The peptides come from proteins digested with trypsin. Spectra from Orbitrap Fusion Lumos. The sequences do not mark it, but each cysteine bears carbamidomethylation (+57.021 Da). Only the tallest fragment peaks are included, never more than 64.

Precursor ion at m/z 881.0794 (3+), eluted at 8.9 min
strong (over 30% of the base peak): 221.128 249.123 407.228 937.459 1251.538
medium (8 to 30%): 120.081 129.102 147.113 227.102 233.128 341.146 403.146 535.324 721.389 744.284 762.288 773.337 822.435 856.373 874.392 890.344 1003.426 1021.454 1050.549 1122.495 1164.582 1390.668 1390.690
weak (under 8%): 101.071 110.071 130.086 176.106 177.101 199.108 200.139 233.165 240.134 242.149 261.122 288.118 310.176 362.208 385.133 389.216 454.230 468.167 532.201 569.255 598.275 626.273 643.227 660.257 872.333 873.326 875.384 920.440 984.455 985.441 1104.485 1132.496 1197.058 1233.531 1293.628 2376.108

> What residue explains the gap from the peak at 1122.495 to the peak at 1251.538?
With a residue mass of 129.043, glutamate (E) matches the gap of 129.043.

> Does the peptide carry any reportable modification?
No modifications to list.

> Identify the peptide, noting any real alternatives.
  TFIQCSHFTEPENIDTGEKPYK (prob. 99%)

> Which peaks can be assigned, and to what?
m/z 147.113: y1
m/z 310.176: y2
m/z 407.228: y3
m/z 535.324: y4
m/z 721.389: y6
m/z 822.435: y7
m/z 937.459: y8
m/z 1050.549: y9
m/z 1164.582: y10
m/z 1293.628: y11
m/z 1390.690: y12
m/z 1197.058: y20(2+)
m/z 249.123: b2
m/z 362.208: b3
m/z 874.392: b7
m/z 1021.454: b8
m/z 1122.495: b9
m/z 1251.538: b10
m/z 626.273: b10(2+)
m/z 129.102: y1-18
m/z 130.086: y1-17
m/z 389.216: y3-18
m/z 920.440: y8-17
m/z 2376.108: y20-17
m/z 856.373: b7-18
m/z 1003.426: b8-18
m/z 1104.485: b9-18
m/z 1233.531: b10-18
m/z 221.128: a2
m/z 199.108: internal-EP-28
m/z 227.102: internal-EP
m/z 233.128: internal-PY-28
m/z 242.149: internal-IQ
m/z 261.122: internal-PY
m/z 288.118: internal-TGE
m/z 341.146: internal-PEN
m/z 403.146: internal-DTGE
m/z 454.230: internal-PENI
m/z 569.255: internal-PENID
m/z 101.071: Imm-Q
m/z 110.071: Imm-H
m/z 120.081: Imm-F